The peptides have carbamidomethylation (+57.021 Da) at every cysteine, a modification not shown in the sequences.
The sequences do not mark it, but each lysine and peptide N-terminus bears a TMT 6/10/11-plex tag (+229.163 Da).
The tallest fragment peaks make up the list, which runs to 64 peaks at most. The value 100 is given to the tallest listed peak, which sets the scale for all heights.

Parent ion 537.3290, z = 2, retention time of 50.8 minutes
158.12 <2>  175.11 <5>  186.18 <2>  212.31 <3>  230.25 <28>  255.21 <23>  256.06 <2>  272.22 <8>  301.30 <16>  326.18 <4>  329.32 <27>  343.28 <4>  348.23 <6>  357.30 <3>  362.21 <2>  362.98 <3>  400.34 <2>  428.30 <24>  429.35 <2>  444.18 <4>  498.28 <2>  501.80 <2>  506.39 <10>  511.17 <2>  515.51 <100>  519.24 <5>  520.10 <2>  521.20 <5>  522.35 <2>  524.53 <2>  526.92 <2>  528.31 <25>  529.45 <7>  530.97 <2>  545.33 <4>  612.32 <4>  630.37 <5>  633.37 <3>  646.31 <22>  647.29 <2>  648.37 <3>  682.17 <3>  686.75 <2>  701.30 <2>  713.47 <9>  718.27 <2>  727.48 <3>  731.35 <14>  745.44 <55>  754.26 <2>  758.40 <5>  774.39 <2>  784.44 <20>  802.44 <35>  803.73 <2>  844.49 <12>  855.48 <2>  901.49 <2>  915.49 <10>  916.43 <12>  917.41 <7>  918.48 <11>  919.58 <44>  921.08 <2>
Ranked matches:
1) VVTTTAPR | very high
Calculated mass: 1072.6443 Da; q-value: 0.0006; Protein's organism: Paratrimastix pyriformis; Precursor neutral mass: 1072.643 Da; Order not shown by the fragments: none
Peak assignments:
y1	175.11
y2-NH3	255.21
y2	272.22
a1	301.30
y3-NH3	326.18
b1	329.32
y3	343.28
a2	400.34
b2	428.30
b2 isotope	429.35
y4	444.18
y5	545.33
b4-H2O	612.32
b4	630.37
y6	646.31
y6 isotope	647.29
b5-H2O	713.47
y7-H2O	727.48
b5	731.35
y7	745.44
b6-H2O	784.44
b6	802.44

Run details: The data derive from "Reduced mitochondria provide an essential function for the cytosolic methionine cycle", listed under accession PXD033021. The sample was sourced from Paratrimastix pyriformis. Sample conditions: material: cells; tmt channels: differential centrifugation subcellular fractions (LOPIT). Peptides were produced with trypsin as the protease. The measurements used Orbitrap Fusion as the mass spectrometer and CID for fragmentation. Fragments were measured at unit resolution, so match them within 0.5 m/z.